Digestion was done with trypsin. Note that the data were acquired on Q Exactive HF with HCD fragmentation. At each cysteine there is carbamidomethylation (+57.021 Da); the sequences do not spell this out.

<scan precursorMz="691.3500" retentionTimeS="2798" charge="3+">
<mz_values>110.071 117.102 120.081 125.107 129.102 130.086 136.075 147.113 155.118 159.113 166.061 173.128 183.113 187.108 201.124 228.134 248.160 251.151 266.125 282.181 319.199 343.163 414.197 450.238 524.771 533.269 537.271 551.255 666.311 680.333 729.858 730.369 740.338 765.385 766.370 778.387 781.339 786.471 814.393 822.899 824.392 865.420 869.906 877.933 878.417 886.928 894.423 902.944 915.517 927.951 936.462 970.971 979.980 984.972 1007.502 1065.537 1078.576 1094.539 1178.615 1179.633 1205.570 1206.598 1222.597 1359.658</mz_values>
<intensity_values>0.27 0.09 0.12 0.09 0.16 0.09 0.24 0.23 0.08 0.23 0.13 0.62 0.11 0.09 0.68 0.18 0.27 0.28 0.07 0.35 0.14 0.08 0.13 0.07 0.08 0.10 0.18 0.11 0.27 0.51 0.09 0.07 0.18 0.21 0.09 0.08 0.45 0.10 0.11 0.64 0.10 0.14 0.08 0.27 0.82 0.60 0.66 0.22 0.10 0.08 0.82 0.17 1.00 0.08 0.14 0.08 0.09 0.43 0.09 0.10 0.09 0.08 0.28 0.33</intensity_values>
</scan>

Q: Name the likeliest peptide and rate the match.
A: LSVQDAVHQSIIDESMATK
P(correct): 99%

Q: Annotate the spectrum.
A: 979.980 y18^2+, 878.417 y16-17^2+, 936.462 y17^2+, 201.124 b2, 894.423 y8, 822.899 y15^2+, 173.128 a2, 886.928 y16^2+, 680.333 y12^2+, 781.339 y7, 1094.539 y10, 282.181 b3-18, 1359.658 y12, 1222.597 y11, 110.071 Imm-H, 248.160 y2, 666.311 y6, 159.113 internal SV-28, 147.113 y1, 765.385 y14^2+, 228.134 internal VQ, 537.271 y5, 970.971 y18-18^2+, 129.102 y1-18, 319.199 y3, 1007.502 y9, 414.197 internal VQDA, 183.113 b2-18, 533.269 b10^2+, 130.086 y1-17, 1205.570 y11-17, 187.108 internal SV, 1178.615 b11, 927.951 y17-17^2+, 1065.537 b10, 343.163 internal VQD, 450.238 y4, 266.125 internal HQ